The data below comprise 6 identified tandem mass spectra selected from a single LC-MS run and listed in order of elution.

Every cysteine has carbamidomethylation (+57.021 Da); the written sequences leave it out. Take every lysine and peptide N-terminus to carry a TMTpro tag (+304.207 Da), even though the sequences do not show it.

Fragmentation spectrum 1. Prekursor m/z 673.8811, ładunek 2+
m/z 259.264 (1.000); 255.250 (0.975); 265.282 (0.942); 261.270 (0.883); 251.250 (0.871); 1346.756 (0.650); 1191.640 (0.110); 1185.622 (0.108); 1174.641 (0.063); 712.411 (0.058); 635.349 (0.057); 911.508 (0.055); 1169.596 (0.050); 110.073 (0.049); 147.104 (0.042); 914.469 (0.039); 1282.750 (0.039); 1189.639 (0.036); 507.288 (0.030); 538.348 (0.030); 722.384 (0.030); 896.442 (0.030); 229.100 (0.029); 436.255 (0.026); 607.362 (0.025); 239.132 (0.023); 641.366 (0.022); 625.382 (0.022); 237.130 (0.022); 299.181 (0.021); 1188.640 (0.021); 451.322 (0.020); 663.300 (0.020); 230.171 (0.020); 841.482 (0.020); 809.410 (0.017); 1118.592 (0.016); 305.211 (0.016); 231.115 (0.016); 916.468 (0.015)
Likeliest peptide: MAQSSSK
Certainty: 0.90
Calculated monoisotopic mass: 1345.7521 Da | Error: -3.3 ppm | Bond coverage: 6 of 6 | Precursor neutral mass: 1345.748 Da
Peak labels:
305.211,whole tag
436.255,b1
451.322,y1
507.288,b2
538.348,y2
607.362,a3
625.382,y3
635.349,b3
712.411,y4
722.384,b4
809.410,b5
896.442,b6
911.508,y6
1346.756,prec

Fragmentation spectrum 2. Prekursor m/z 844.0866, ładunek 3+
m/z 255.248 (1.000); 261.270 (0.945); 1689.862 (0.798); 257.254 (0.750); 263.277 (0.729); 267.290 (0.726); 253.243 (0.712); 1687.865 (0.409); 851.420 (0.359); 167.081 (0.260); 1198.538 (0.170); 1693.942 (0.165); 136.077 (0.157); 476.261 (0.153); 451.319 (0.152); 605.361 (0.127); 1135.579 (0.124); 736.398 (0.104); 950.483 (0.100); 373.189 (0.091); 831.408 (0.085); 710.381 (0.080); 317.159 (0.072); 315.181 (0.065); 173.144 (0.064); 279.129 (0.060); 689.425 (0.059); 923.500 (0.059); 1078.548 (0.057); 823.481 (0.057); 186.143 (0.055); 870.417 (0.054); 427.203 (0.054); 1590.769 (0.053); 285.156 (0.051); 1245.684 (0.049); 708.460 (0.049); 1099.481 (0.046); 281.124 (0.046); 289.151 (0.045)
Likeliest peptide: FGNSCDNVYSASTDGTVK
Certainty: 0.90
Calculated monoisotopic mass: 2529.2303 Da | Error: +3.0 ppm | Bond coverage: 7 of 17 | Precursor neutral mass: 2529.238 Da
Peak labels:
136.077,imm(Y)
451.319,y1
708.460,y4
710.381,b4
823.481,y5
870.417,b5
1099.481,b7
1198.538,b8

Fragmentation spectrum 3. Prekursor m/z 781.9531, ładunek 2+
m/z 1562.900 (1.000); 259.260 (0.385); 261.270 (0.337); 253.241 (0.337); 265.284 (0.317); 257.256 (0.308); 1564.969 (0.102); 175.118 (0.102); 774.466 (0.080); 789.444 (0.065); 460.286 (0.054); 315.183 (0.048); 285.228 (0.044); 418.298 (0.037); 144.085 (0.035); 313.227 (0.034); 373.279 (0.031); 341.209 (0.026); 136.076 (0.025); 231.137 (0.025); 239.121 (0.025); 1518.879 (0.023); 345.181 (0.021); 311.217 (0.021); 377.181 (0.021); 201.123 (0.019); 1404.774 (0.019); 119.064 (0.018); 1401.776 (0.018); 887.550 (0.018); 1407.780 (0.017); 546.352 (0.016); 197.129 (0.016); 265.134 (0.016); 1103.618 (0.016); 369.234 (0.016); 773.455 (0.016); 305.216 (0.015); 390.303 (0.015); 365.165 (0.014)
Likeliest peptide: LAGLDITDATLR
Certainty: 0.90
Calculated monoisotopic mass: 1561.9000 Da | Error: -5.3 ppm | Bond coverage: 6 of 11 | Precursor neutral mass: 1561.892 Da
Peak labels:
175.118,y1
305.216,whole tag
390.303,a1
418.298,b1
460.286,y4
546.352,b3
774.466,b5
789.444,y7
887.550,b6
1103.618,b8
1562.900,prec

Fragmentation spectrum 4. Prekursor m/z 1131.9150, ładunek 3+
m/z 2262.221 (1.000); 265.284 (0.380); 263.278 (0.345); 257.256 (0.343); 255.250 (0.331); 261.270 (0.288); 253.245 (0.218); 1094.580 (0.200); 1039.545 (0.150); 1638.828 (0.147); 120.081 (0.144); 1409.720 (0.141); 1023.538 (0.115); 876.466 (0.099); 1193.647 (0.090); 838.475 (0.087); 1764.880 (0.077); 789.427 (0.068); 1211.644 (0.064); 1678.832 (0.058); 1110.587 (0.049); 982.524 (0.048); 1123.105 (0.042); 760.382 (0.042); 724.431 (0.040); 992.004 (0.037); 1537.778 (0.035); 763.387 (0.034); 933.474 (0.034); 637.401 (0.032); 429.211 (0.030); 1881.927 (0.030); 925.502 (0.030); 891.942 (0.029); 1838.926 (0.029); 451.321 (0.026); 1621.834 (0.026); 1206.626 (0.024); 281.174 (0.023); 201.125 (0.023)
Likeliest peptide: SQQDLFAVDTQTGSVTSLTAGGSGGSWK
Certainty: 0.99
Calculated monoisotopic mass: 3392.7345 Da | Error: -3.3 ppm | Bond coverage: 18 of 27 | Precursor neutral mass: 3392.723 Da
Peak labels:
120.081,imm(F)
451.321,y1
637.401,y2
724.431,y3
763.387,b4
838.475,y5
876.466,b5
925.502,y6
982.524,y7
1023.538,b6
1039.545,y8
1094.580,b7
1110.587,y9
1193.647,b8
1211.644,y10
1409.720,b10
1537.778,b11
1638.828,b12
1678.832,b13-NH3
1764.880,b14-H2O
1838.926,y17-H2O
1881.927,b15

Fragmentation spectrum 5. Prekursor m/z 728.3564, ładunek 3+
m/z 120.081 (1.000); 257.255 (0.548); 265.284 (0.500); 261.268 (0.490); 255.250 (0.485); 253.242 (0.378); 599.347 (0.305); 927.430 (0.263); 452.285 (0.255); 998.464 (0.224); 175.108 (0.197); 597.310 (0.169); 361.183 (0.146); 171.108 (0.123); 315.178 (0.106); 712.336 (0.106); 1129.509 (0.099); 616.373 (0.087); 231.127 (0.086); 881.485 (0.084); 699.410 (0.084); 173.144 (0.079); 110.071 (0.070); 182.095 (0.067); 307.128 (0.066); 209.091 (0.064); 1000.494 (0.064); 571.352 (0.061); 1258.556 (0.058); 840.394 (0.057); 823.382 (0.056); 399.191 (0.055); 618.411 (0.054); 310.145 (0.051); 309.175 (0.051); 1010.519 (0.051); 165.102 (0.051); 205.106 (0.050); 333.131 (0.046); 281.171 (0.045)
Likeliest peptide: FFQPTEMASQDFFQR
Certainty: 0.99
Calculated monoisotopic mass: 2182.0478 Da | Error: -0.2 ppm | Bond coverage: 9 of 14 | Precursor neutral mass: 2182.047 Da
Peak labels:
120.081,imm(F)
452.285,b1
571.352,a2
597.310,y4
599.347,b2
699.410,a3
712.336,y5
823.382,y6-NH3
840.394,y6
927.430,y7
998.464,y8
1129.509,y9
1258.556,y10

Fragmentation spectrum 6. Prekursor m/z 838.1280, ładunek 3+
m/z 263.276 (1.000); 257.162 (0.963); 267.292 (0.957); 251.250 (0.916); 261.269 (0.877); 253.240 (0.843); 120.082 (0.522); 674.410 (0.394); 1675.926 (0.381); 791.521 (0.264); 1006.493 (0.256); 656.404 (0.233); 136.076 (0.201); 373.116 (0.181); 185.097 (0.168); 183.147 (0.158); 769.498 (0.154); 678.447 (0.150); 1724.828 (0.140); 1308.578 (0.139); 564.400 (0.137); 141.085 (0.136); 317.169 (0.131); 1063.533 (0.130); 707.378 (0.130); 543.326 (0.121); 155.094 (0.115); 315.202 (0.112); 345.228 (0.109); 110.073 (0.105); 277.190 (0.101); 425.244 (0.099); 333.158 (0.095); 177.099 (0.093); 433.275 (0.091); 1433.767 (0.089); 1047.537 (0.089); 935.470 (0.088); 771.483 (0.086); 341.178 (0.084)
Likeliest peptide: QQLPDCIVGEEGLILTPLGR
Certainty: 0.90
Calculated monoisotopic mass: 2511.3691 Da | Error: -2.8 ppm | Bond coverage: 7 of 19 | Precursor neutral mass: 2511.362 Da
Peak labels:
345.228,y3
425.244,y4-NH3
433.275,b1
543.326,y5
656.404,y6
674.410,b3
769.498,y7
771.483,b4

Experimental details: Species of origin: Cricetulus griseus. The sample: run type: fraction series; strain: CHO-K1 GS; material: cells; extract: tryptic peptides, high pH reversed-phase fraction; fraction: fraction 3. The digest was prepared with trypsin. Acquisition was done on timsTOF Pro.